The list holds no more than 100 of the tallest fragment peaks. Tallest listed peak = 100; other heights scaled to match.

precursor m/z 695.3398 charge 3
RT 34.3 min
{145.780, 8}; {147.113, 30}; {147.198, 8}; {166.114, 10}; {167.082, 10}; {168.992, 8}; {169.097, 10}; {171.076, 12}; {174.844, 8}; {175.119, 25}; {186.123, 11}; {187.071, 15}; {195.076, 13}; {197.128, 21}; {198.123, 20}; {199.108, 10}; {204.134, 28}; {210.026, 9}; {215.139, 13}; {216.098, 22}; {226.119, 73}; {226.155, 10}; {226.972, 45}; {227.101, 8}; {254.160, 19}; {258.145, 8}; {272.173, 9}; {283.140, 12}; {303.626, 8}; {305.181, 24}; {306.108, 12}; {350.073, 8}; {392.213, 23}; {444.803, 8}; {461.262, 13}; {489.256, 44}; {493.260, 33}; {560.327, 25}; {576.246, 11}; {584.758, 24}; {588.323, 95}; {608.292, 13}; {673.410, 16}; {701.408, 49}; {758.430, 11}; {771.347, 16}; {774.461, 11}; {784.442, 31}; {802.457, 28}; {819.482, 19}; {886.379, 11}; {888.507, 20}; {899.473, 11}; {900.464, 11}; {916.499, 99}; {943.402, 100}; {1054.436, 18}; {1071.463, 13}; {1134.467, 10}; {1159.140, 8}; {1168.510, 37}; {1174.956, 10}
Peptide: RFNAVLTNPQGDYDTSTGK - 0.99
PTMs: none
Molecular formula: C89H138N26O32
Calculated monoisotopic mass: 2082.9970 Da
Mass error: +0.3 ppm
Bond coverage: 15 of 18
Protein's organism: Homo sapiens
Peak assignments: 147.113 (y1), 204.134 (y2), 305.181 (y3), 392.213 (y4), 493.260 (y5), 608.292 (y6), 771.347 (y7), 886.379 (y8), 943.402 (y9), 1071.463 (y10), 1168.510 (y11), 584.758 (y11^2), 489.256 (b4), 588.323 (b5), 701.408 (b6), 802.457 (b7), 916.499 (b8), 186.123 (y2-18), 1054.436 (y10-17), 576.246 (y11-17^2), 784.442 (b7-18), 899.473 (b8-17), 461.262 (a4), 560.327 (a5), 673.410 (a6), 774.461 (a7), 888.507 (a8), 197.128 (internal LT-18), 198.123 (internal PQ-28), 215.139 (internal LT), 216.098 (internal TN), 226.119 (internal PQ), 283.140 (internal PQG)

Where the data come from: Source organism: Homo sapiens. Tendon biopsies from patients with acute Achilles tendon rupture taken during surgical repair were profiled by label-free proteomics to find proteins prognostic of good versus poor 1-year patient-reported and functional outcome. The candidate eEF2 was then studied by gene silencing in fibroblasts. Experimental condition: material: Achilles tendon biopsy; clinical group: acute Achilles tendon rupture; method: C18 nanoLC, Q Exactive HF, data-dependent HCD. Protease for the digest: trypsin. Precursor fragmentation: HCD.